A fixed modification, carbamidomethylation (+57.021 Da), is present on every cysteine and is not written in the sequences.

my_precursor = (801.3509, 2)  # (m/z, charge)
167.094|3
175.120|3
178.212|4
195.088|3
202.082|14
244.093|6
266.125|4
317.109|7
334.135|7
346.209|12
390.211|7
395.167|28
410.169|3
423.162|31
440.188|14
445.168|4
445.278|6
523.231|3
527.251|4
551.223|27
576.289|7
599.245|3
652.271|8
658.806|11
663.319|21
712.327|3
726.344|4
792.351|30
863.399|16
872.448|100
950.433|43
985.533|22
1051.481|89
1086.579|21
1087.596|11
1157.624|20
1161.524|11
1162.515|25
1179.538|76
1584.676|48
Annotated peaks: int. GH-CO (167.094) | y1 (175.120) | int. GH (195.088) | int. HQ (266.125) | y4 (390.211) | a4 (395.167) | b4 (423.162) | b5 (551.223) | y5 (576.289) | b6 (652.271) | y12++ (658.806) | y6 (663.319) | y8 (863.399) | y9 (950.433) | y10 (1051.481) | y11-H2O (1161.524) | y11-NH3 (1162.515) | y11 (1179.538)
Interpretation: [+27.9949]-EAGHQTSAESWGTGR [0.80] or other [0.20]
Measured neutral mass: 1600.687 Da

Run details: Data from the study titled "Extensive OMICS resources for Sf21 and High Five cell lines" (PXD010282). The study's record names Spodoptera frugiperda and Trichoplusia ni. Sample conditions: strain: High Five; material: cells; extract: tryptic peptides, high pH reversed-phase prefractionated; method: MaxQuant Andromeda peak list, HCD FTMS. enzyme=trypsin. Peaks come from MaxQuant's processed lists, in which most multiply charged fragments are given as 1+.